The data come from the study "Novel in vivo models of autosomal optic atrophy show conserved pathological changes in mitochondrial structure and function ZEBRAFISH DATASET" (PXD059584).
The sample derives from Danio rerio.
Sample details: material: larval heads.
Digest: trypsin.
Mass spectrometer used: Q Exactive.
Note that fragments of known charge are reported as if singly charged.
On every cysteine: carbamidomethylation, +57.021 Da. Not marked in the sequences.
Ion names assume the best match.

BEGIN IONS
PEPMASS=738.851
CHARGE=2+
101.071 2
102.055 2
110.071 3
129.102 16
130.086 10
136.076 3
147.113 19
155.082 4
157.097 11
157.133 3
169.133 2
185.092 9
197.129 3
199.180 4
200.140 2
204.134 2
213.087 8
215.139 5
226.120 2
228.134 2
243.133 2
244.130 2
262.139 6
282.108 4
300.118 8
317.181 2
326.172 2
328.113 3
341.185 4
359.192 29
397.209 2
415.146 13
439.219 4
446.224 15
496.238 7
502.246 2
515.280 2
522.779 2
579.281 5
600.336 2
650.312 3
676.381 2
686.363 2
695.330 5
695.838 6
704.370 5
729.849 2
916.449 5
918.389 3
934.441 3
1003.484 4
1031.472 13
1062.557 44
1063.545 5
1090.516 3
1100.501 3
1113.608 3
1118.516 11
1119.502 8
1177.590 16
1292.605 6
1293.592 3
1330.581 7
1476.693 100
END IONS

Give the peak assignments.
147.113 (y1) | 262.139 (y2) | 359.192 (y3) | 446.224 (y4) | 1062.557 (y9) | 1177.590 (y10) | 1292.605 (y11) | 695.330 (y12^2) | 185.092 (b2) | 300.118 (b3) | 415.146 (b4) | 918.389 (b8) | 1031.472 (b9) | 1118.516 (b10) | 1330.581 (b12) | 129.102 (y1-H2O) | 130.086 (y1-NH3) | 244.130 (y2-H2O) | 341.185 (y3-H2O) | 704.370 (y6-H2O) | 522.779 (y9-H2O^2) | 282.108 (b3-H2O) | 1100.501 (b10-H2O) | 157.097 (a2) | 1003.484 (a9) | 1090.516 (a10) | 729.849 (parent-H2O^2) | 1476.693 (parent) | 213.087 (internal PD) | 328.113 (internal PDD) | 136.076 (imm(Y))

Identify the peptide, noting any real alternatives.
{"SPDDPSRYISPDK": "confident"}

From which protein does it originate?
phosphopyruvate hydratase (eno1a, Q6IQP5), residues 263 to 275.